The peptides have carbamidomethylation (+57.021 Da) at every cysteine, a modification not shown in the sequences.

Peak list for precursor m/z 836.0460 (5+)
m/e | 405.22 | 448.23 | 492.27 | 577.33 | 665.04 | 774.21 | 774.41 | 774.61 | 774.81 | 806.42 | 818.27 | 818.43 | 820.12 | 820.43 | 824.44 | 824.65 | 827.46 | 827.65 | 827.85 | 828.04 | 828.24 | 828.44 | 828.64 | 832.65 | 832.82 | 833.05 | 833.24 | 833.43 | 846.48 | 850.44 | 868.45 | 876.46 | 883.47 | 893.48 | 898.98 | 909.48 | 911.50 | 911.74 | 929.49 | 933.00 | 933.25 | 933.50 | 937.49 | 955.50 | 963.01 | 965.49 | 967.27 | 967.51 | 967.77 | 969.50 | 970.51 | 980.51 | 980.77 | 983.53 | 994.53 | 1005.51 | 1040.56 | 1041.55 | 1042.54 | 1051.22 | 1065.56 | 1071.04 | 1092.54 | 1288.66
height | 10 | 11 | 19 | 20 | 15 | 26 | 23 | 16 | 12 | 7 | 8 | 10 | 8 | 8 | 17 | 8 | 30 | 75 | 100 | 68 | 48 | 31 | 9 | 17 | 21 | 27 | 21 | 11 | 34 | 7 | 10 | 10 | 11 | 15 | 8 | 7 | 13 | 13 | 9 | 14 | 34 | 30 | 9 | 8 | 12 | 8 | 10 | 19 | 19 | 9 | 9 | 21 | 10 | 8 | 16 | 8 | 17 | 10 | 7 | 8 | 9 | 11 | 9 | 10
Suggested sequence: (+43.01)-GPIHSLTFSPNGRFLATGATDGRVLLWDIGHGLMVGELK
Probability: 0.60
Lower-ranked matches: nothing close
Neutral mass: 4175.194 Da
Ions assigned: b4 448.23; y9^2+ 492.27; y11^2+ 577.33; y18^3+ 665.04; precursor-NH3^5+ 832.65; y8 846.48; b9-H2O 965.49; y9 983.53; y10 1040.56; b21^2+ 1092.54

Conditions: The sample originates from Homo sapiens. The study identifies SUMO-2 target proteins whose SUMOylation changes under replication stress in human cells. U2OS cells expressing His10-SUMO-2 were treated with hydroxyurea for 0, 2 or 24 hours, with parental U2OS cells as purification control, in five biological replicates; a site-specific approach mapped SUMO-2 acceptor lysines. The protein sample was treated with trypsin for digestion. Fragmented using HCD.